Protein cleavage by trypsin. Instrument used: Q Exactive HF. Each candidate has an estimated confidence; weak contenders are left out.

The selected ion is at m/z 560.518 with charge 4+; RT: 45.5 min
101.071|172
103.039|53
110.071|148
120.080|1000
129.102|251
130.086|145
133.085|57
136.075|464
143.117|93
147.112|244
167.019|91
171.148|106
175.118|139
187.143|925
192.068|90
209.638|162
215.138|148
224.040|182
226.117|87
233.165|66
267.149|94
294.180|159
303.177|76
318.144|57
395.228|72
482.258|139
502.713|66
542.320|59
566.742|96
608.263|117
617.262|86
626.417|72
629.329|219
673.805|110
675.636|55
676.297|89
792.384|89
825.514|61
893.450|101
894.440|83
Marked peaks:
mz,ion
147.112,y_1
294.180,y_2
395.228,y_3
482.258,y_4
629.329,y_5
792.384,y_6
893.450,y_7
675.636,y_16³⁺
215.138,b_2
673.805,b_11²⁺
129.102,y_1-H2O
130.086,y_1-NH3
187.143,a_2
101.071,Imm-Q
110.071,Imm-H
120.080,Imm-F
136.075,Imm-Y
Putative peptide: TLFGDHDRFEQTYFSTFK
Posterior probability: 90%
Matched intensity: 68%
Measured neutral mass: 2238.043 Da